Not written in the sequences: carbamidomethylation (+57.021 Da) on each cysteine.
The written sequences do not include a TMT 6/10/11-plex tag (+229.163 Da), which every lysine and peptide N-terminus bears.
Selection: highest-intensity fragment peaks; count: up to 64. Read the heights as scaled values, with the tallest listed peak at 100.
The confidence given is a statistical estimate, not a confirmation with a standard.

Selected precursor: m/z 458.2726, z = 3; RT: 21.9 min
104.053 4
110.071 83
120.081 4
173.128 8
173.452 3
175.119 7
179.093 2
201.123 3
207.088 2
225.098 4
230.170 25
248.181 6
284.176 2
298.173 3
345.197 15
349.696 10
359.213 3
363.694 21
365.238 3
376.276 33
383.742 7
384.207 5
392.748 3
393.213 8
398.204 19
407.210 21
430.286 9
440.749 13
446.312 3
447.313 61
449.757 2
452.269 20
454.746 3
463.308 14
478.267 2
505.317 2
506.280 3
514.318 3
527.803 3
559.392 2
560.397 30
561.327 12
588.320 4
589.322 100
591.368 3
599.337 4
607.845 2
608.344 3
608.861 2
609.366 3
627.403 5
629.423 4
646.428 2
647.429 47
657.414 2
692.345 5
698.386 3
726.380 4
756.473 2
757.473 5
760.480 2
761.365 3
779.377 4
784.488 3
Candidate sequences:
  DLMHSLAK | very high
Modifications: only the fixed ones
Calculated monoisotopic mass: 1371.7950 Da
Protein match: Protein WWC3 (WWC3, Q9ULE0)
Taxon: Homo sapiens
Measured neutral mass: 1371.796 Da
Matched peaks:
| m/z | ion |
|---|---|
| 104.053 | immonium M |
| 110.071 | immonium H |
| 173.128 | int. SL-CO |
| 201.123 | int. SL |
| 207.088 | int. HS-H2O |
| 225.098 | int. HS |
| 230.170 | cleaved tag |
| 345.197 | b1 |
| 363.694 | b4++ |
| 376.276 | y1 |
| 383.742 | y5-H2O++ |
| 392.748 | y5++ |
| 398.204 | b5-H2O++ |
| 407.210 | b5++ |
| 430.286 | a2 |
| 447.313 | y2 |
| 449.757 | y6-NH3++ |
| 452.269 | precursor-H2O+++ |
| 454.746 | b6-H2O++ |
| 560.397 | y3 |
| 561.327 | a3 |
| 589.322 | b3 |
| 629.423 | y4-H2O |
| 647.429 | y4 |
| 698.386 | a4 |
| 726.380 | b4 |
| 784.488 | y5 |

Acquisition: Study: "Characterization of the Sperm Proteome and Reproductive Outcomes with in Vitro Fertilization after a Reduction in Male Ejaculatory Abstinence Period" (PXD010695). This one is from Homo sapiens. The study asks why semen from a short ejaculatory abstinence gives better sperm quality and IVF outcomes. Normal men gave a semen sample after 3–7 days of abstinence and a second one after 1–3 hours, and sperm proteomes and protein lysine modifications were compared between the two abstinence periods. Recorded for this sample: material: sperm from semen; clinical group: normal. For digestion, trypsin was used. Tandem mass spectra were obtained on Orbitrap Fusion by means of HCD fragmentation.